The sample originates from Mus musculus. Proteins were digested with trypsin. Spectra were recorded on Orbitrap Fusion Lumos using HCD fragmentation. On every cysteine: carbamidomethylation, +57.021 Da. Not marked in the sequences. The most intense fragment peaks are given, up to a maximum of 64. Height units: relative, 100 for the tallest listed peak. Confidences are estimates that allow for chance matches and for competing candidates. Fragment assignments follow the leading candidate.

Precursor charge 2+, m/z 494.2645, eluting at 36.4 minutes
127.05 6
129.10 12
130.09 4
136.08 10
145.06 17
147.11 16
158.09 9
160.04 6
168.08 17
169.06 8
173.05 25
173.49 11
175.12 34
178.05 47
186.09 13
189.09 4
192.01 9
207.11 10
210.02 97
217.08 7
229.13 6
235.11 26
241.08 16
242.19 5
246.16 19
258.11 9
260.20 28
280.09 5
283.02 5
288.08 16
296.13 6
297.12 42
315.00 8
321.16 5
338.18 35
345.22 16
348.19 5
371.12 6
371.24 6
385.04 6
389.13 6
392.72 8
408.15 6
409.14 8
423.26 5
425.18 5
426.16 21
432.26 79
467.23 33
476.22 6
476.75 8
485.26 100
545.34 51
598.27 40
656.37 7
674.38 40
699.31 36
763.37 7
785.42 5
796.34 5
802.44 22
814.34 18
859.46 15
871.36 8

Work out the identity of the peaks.
175.12 is y_1, 246.16 is y_2, 345.22 is y_3, 432.26 is y_4, 545.34 is y_5, 674.38 is y_6, 802.44 is y_7, 859.46 is y_8, 186.09 is b_2, 229.13 is y_2-NH3, 656.37 is y_6-H2O, 785.42 is y_7-NH3, 392.72 is y_7-H2O 2+, 168.08 is b_2-H2O, 169.06 is b_2-NH3, 296.13 is b_3-H2O, 297.12 is b_3-NH3, 425.18 is b_4-H2O, 426.16 is b_4-NH3, 158.09 is a_2, 485.26 is parent-H2O 2+, 258.11 is internal QE

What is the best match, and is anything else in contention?
QGQELSVAR
Chance of being right: 0.99

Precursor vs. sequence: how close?
We calculate m/z 494.2645, so the error is -0.1 ppm.